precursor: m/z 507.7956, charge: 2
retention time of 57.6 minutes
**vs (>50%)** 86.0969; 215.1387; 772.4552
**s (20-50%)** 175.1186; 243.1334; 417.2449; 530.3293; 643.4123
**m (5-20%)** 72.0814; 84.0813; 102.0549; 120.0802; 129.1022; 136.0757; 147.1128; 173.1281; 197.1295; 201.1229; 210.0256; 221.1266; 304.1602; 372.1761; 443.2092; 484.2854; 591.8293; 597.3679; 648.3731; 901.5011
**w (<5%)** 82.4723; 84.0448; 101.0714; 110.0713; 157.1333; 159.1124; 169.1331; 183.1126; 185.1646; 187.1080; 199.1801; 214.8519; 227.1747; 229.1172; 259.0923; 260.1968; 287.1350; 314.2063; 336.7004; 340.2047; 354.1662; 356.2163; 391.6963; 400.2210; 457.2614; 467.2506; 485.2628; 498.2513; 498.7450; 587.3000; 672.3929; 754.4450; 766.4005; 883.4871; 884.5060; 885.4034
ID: LEELILER (confidence 99%)
Theoretical neutral mass: 1013.5757 Da
Cleavages seen: 7 of 7
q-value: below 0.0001
Neutral mass: 1013.577 Da
Residues whose order the peaks leave open: none
Ion assignments:
ion	m/z
y1	175.1186
y2	304.1602
y3	417.2449
y4	530.3293
y5	643.4123
y6	772.4552
y7	901.5011
b2	243.1334
b3	372.1761
b4	485.2628
y2-NH3	287.1350
y3-NH3	400.2210
y6-H2O	754.4450
y7-H2O	883.4871
b3-H2O	354.1662
b4-H2O	467.2506
a2	215.1387
a4	457.2614
internal LI-CO	199.1801
internal LI	227.1747
internal EE	259.0923
internal ELI	356.2163
imm E-H2O	84.0448
imm L/I	86.0969
imm E	102.0549

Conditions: Sample source (organism): Nasonia vitripennis. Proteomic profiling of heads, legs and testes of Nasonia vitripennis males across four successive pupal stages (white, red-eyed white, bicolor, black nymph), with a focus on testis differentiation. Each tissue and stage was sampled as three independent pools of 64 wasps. Proteins were digested with trypsin. Run on Q Exactive HF.